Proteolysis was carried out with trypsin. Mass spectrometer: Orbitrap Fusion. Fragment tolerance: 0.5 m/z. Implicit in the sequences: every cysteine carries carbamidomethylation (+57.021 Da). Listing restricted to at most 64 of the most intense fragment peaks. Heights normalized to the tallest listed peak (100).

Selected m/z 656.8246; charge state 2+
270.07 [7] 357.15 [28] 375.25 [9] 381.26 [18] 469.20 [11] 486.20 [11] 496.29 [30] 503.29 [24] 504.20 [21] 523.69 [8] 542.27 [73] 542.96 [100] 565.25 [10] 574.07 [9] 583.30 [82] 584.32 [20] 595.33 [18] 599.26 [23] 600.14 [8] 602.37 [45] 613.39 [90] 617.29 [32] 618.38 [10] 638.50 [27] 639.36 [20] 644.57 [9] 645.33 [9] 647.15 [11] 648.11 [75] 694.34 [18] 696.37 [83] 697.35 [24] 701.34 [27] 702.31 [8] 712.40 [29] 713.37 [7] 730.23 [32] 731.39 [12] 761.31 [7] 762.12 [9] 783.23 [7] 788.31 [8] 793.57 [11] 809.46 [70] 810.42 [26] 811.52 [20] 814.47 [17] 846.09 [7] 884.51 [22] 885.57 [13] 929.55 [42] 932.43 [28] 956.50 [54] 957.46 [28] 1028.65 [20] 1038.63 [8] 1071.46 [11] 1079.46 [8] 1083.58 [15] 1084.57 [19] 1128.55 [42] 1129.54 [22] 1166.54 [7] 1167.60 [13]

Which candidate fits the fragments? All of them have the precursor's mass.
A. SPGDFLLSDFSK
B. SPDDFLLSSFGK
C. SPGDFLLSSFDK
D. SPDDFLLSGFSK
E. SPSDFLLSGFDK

Answer: A
Compare the matched b and y ions: 17 for A, 6 for B, 14 for C, 9 for D and 5 for E.

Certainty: 99%
Peak labels:
  381.26 y3
  496.29 y4
  583.30 y5
  696.37 y6
  809.46 y7
  956.50 y8
  1071.46 y9
  1128.55 y10
  613.39 y11²⁺
  357.15 b4
  504.20 b5
  617.29 b6
  932.43 b9
  1079.46 b10
  1166.54 b11
  486.20 b5-H2O
  599.26 b6-H2O
  712.40 b7-H2O
  565.25 y5-H2O or y10²⁺
  648.11 parent-H2O²⁺
  584.32 y5 isotope
  600.14 b6-H2O isotope
  618.38 b6 isotope
  697.35 y6 isotope
  810.42 y7 isotope
  957.46 y8 isotope
  1129.54 y10 isotope